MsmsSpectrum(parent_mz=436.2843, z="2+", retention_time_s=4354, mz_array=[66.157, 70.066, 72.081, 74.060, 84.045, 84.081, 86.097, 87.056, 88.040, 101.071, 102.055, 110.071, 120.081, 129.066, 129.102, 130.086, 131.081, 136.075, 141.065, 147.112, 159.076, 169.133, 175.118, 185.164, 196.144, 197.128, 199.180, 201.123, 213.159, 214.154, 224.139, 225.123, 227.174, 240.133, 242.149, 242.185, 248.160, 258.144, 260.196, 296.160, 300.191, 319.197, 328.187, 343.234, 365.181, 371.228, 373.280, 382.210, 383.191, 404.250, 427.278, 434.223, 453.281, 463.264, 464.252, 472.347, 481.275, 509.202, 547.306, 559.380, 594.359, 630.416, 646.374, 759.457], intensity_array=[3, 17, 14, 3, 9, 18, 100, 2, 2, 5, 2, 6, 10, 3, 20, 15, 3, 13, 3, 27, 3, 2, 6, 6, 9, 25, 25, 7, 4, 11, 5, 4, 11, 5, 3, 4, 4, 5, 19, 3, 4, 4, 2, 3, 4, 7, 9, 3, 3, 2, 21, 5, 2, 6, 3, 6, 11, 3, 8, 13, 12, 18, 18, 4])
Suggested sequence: QLASVILK (99%)
PTMs: none | Elemental formula: C40H74N10O11 | Theoretical neutral mass: 870.5539 Da | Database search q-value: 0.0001 | From protein: Importin-9 (Ipo9, Q91YE6) | Position in protein: 75-82 | Organism: Mus musculus | Measured neutral mass: 870.554 Da
What each peak is:
147.112	y1
260.196	y2
373.280	y3
472.347	y4
559.380	y5
630.416	y6
242.149	b2
129.102	y1-H2O
130.086	y1-NH3
242.185	y2-H2O
224.139	b2-H2O
225.123	b2-NH3
296.160	b3-NH3
382.210	b4-H2O
383.191	b4-NH3
481.275	b5-H2O
594.359	b6-H2O
101.071	a1
214.154	a2
427.278	prec-H2O++
131.081	internal AS-CO
141.065	internal AS-H2O
159.076	internal AS
185.164	internal VI-CO
199.180	internal IL-CO
213.159	internal VI
227.174	internal IL
240.133	internal ASV-H2O
258.144	internal ASV
300.191	internal SVI
371.228	internal LASV
72.081	imm. V
84.045	imm. Q-NH3
84.081	imm. K-NH3
86.097	imm. L/I

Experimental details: The analysed material came from Mus musculus. Whole brain lysed in RIPA, reduced, alkylated, chloroform/methanol precipitated, LysC/trypsin digested, C18 desalted; nanoLC (nanoACQUITY C18, 180 min gradient) on Q Exactive Plus, data-dependent top-20 HCD, label-free quantification. The enzyme used for digestion was trypsin. Fragment spectra were generated by HCD and measured on Q Exactive Plus.